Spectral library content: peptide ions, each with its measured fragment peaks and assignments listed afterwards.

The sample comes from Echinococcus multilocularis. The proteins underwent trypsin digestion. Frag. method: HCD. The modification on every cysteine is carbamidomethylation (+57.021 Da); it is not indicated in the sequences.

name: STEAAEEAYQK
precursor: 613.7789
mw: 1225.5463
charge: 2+
m/z & rel_int & Annotation \\
87.079 & 28 &  \\
98.060 & 13 &  \\
102.055 & 36 & Imm-E \\
116.071 & 54 &  \\
129.103 & 47 & y1-H2O \\
130.086 & 16 & y1-NH3 \\
136.075 & 25 & Imm-Y \\
143.081 & 54 & internal AA \\
147.112 & 22 & y1 \\
161.092 & 65 & a2 \\
171.076 & 100 & b2-H2O \\
173.128 & 16 &  \\
175.119 & 23 &  \\
189.087 & 48 & b2 \\
201.086 & 38 & internal EA \\
216.039 & 65 &  \\
231.098 & 13 & internal TE \\
257.160 & 15 & y2-H2O \\
258.145 & 30 & y2-NH3 \\
272.124 & 17 & internal EAA \\
275.171 & 23 & y2 \\
292.128 & 27 & internal YQ \\
300.119 & 54 & b3-H2O \\
302.635 & 28 &  \\
303.177 & 17 &  \\
318.130 & 20 & b3 \\
330.127 & 22 & internal AEE \\
371.155 & 20 & b4-H2O \\
401.166 & 18 & internal EAAE \\
414.210 & 17 &  \\
438.233 & 32 & y3 \\
509.268 & 32 & y4 \\
519.203 & 13 &  \\
638.312 & 31 & y5 \\
767.356 & 32 & y6 \\
838.396 & 48 & y7 \\
900.411 & 12 &  \\
909.435 & 59 & y8 \\
954.396 & 12 &  \\
1038.458 & 21 & y9 \\
How sure: secure, 99%

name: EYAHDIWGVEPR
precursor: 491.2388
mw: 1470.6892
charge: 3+
m/z & rel_int & Annotation \\
102.056 & 17 & a1 \\
110.072 & 58 & Imm-H \\
120.081 & 14 &  \\
129.102 & 72 &  \\
130.065 & 27 &  \\
132.081 & 12 &  \\
133.061 & 38 &  \\
136.076 & 26 & Imm-Y \\
147.113 & 13 &  \\
159.092 & 92 & Imm-W \\
175.119 & 35 & y1 \\
183.149 & 14 &  \\
187.086 & 12 &  \\
201.124 & 11 &  \\
209.104 & 23 & internal AH \\
211.144 & 13 &  \\
216.770 & 17 &  \\
233.132 & 11 &  \\
244.093 & 22 &  \\
247.108 & 14 &  \\
253.093 & 14 & internal HD \\
255.145 & 21 & y2-NH3 \\
266.162 & 19 &  \\
272.172 & 100 & y2 \\
284.172 & 25 &  \\
288.203 & 24 &  \\
324.130 & 11 & internal AHD \\
355.208 & 18 &  \\
401.214 & 12 & y3 \\
468.297 & 15 &  \\
483.198 & 15 & b4-H2O \\
500.282 & 11 & y4 \\
557.304 & 66 & y5 \\
597.335 & 24 &  \\
598.228 & 60 & b5-H2O \\
616.232 & 12 & b5 \\
653.354 & 10 &  \\
696.403 & 23 &  \\
711.314 & 11 & b6-H2O \\
723.458 & 11 &  \\
How sure: secure, 99%

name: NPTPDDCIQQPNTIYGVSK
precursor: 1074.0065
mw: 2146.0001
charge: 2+
m/z & rel_int & Annotation \\
175.119 & 8 &  \\
184.108 & 14 & a2 \\
195.077 & 70 & b2-NH3 \\
199.108 & 8 & internal PT \\
212.103 & 100 & b2 \\
216.135 & 12 & y2-H2O \\
234.145 & 44 & y2 \\
254.113 & 21 &  \\
279.098 & 16 &  \\
295.141 & 21 & b3-H2O \\
296.123 & 30 & b3-NH3 \\
302.647 & 24 &  \\
313.150 & 42 & b3 \\
328.115 & 29 & internal PDD \\
333.214 & 9 & y3 \\
390.234 & 42 & y4 \\
397.136 & 10 &  \\
408.222 & 8 &  \\
488.144 & 23 & internal PDDC \\
510.224 & 9 &  \\
553.299 & 59 & y5 \\
573.238 & 10 &  \\
601.227 & 17 & internal PDDCI \\
640.258 & 7 & b6 \\
647.320 & 8 &  \\
666.382 & 15 & y6 \\
729.289 & 15 & internal PDDCIQ \\
746.316 & 11 &  \\
767.434 & 10 & y7 \\
857.345 & 18 &  \\
961.501 & 7 & y9-NH3 \\
978.526 & 92 & y9 \\
1089.572 & 15 &  \\
1106.580 & 10 & y10 \\
1152.463 & 6 & b10-NH3 \\
1169.482 & 8 & b10 \\
1217.620 & 11 & y11-NH3 \\
1234.635 & 9 & y11 \\
1507.772 & 7 & y13 \\
1834.863 & 13 & y16 \\
How sure: secure, 99%